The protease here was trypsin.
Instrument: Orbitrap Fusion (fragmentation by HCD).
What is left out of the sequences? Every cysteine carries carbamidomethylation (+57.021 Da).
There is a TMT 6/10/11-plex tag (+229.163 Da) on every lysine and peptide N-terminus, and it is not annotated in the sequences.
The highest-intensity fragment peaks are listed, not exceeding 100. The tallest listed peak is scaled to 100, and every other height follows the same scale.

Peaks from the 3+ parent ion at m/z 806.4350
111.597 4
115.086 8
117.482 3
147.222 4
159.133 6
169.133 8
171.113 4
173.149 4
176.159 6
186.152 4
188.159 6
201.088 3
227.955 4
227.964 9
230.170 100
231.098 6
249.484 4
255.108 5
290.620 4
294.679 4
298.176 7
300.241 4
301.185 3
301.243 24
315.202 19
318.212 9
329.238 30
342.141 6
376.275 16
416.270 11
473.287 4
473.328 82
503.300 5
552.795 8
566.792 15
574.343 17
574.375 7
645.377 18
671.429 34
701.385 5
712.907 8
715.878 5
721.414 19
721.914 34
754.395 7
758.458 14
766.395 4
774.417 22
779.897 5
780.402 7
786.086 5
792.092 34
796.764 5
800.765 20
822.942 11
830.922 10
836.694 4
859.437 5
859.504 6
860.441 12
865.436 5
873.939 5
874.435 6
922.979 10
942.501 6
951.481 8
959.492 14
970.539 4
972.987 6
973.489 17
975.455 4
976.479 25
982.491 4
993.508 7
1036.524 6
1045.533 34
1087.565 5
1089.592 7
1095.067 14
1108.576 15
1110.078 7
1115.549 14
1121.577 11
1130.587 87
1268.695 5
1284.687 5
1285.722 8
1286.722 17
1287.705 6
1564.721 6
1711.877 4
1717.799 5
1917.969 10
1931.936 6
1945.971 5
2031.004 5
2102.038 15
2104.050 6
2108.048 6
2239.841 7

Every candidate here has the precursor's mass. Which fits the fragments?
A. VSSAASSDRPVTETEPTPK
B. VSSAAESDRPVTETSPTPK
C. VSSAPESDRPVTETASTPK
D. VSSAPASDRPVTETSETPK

Select B (VSSAAESDRPVTETSPTPK). Compare the matched b and y ions: 11 for A, 20 for B, 8 for C and 9 for D.

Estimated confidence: 99%
Labelled peaks:
y1 376.275
y2 473.328
y3 574.375
y4 671.429
y5 758.458
y6 859.504
y8 1089.592
y10 1285.722
y11^2+ 721.414
b1 329.238
b2 416.270
b3 503.300
b4 574.343
b5 645.377
b6 774.417
b8 976.479
b9^2+ 566.792
b13^2+ 779.897
b15^2+ 873.939
b17^2+ 972.987
y7-H2O 970.539
y10-NH3 1268.695
y11-NH3^2+ 712.907
y18-NH3^2+ 1036.524
b9-NH3 1115.549
a1 301.243
precursor-NH3^3+ 800.765
internal PVT 298.176
tag ion 230.170
b13^2+ isotope 780.402
b15^2+ isotope 874.435